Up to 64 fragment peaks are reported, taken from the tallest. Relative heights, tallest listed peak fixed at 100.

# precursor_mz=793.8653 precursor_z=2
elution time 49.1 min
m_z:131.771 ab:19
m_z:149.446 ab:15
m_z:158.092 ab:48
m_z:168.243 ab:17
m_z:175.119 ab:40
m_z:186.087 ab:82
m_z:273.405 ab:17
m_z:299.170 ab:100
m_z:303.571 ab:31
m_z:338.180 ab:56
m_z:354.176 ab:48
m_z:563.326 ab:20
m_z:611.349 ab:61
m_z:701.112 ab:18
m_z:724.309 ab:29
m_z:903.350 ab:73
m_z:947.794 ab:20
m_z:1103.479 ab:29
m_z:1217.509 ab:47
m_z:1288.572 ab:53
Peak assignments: 158.092: a2 | 175.119: y1 | 186.087: b2 | 299.170: b3 | 338.180: y2 | 1103.479: y8 | 1217.509: y9 | 1288.572: y10
Proposed peptides: {"NALANSLYC[+71.0371]P[+15.9949]DYR": 0.40}
Precursor neutral mass: 1585.716 Da

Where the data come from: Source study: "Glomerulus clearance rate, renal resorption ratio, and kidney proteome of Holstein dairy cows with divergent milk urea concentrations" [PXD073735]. The sample analysed here came from Bos taurus. Proteolytic enzyme: trypsin. For these measurements the instrument was Q Exactive HF.